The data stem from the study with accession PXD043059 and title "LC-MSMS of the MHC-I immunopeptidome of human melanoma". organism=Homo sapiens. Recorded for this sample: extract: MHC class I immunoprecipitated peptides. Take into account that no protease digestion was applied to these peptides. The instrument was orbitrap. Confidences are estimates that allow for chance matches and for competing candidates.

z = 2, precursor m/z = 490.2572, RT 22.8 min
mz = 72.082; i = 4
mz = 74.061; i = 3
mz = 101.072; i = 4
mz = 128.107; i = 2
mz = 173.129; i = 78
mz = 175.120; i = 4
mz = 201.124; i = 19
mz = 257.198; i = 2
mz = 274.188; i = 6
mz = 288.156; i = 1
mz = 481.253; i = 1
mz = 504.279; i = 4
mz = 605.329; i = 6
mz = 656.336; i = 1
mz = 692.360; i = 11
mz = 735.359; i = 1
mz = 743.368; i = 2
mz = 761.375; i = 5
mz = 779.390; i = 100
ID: TVSSTTEVR
Reliability: confident
Lower-ranked matches: none found
PTMs: none | Theoretical neutral mass: 978.4982 Da | Precursor error: +1.7 ppm | Intensity explained: 95% | Bond coverage: 6 of 8 | Protein: Protein phosphatase 1 regulatory subunit 12A (PPP1R12A, O14974) | Species: Homo sapiens | Neutral mass: 978.500 Da | Residues the ladder does not order: T1-V2, T6-E7
Marked peaks: 72.08 (V immonium), 74.06 (a1), 173.13 (a2), 175.12 (y1), 201.12 (b2), 274.19 (y2), 288.16 (b3), 481.25 (precursor-H2O^2), 504.28 (y4), 605.33 (y5), 692.36 (y6), 761.38 (y7-H2O), 779.39 (y7)